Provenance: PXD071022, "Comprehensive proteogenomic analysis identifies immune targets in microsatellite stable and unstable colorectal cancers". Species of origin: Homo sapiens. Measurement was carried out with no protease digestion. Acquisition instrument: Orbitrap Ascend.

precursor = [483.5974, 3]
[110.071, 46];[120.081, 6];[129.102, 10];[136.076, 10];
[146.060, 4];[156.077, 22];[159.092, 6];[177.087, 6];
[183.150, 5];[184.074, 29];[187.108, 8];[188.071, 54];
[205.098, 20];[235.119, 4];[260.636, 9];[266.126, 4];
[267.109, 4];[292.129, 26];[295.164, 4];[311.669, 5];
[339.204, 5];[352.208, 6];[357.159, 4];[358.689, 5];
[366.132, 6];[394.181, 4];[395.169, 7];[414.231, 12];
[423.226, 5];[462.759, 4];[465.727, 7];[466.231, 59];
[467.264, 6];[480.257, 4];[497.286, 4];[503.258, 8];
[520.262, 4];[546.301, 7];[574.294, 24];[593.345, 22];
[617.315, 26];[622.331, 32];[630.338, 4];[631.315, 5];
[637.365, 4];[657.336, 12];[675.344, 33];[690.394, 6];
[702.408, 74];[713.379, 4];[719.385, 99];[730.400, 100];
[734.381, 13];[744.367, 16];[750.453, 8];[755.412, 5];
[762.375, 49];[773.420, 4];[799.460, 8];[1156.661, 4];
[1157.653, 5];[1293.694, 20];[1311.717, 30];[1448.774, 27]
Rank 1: HPREPLPPIQQH, probability 99%
Elemental formula: C65H101N21O17
Precursor error: +1.3 ppm
Explained intensity: 53%
Bonds covered: 8 of 11
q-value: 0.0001
From protein: X-ray repair cross-complementing protein 5 (XRCC5, P13010)
Residues: 500-511
Precursor neutral mass: 1447.770 Da
Order not shown by the fragments: R3-E4, I9-Q11
Ions assigned: 110.07 (Imm-H), 156.08 (y1), 187.11 (b3-H2O^2), 235.12 (b2), 260.64 (b4^2), 266.13 (y2-H2O), 267.11 (y2-NH3), 311.67 (y5^2), 339.20 (internal PIQ), 394.18 (y3-H2O), 395.17 (y3-NH3), 414.23 (b7^2), 462.76 (b8^2), 467.26 (internal PIQQ), 480.26 (internal PREP), 520.26 (b4), 593.35 (internal PREPL), 617.32 (b5), 622.33 (y5), 690.39 (internal PREPLP), 702.41 (a6), 713.38 (b6-NH3), 719.39 (y6), 730.40 (b6), 1311.72 (y11), 1448.77 (precursor)